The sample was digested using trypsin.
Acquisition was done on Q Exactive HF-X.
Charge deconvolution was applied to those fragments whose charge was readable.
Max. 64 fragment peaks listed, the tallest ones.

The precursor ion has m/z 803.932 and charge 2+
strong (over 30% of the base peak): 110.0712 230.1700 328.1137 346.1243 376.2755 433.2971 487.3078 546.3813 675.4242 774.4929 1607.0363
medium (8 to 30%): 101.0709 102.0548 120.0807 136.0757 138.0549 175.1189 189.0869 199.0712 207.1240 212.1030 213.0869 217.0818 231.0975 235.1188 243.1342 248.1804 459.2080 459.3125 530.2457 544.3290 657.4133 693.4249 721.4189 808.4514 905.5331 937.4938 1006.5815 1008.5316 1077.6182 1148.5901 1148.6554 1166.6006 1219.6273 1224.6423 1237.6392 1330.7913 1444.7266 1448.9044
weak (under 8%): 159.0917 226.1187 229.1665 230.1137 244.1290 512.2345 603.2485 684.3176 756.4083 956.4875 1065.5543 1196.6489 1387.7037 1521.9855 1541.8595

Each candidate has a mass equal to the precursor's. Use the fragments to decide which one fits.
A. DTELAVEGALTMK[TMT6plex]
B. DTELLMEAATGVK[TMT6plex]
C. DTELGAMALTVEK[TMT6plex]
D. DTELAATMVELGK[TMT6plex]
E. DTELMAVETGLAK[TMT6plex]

Choice D, DTELAATMVELGK[TMT6plex]. The counts of b and y ions that match are 7 for A, 5 for B, 5 for C, 13 for D and 5 for E.

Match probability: 0.99
Peaks accounted for:
102.05	Imm-E
189.09	a2
199.07	b2-H2O
213.09	internal TE-H2O
217.08	b2
226.12	internal AAT-H2O
230.17	whole tag
231.10	internal TE
243.13	internal EL
244.13	internal AAT
328.11	b3-H2O
346.12	b3
376.28	y1
433.30	y2
459.21	b4
512.23	b5-H2O
530.25	b5
546.38	y3
657.41	y4-H2O
675.42	y4
684.32	b7-H2O
774.49	y5
905.53	y6
1006.58	y7
1077.62	y8
1148.66	y9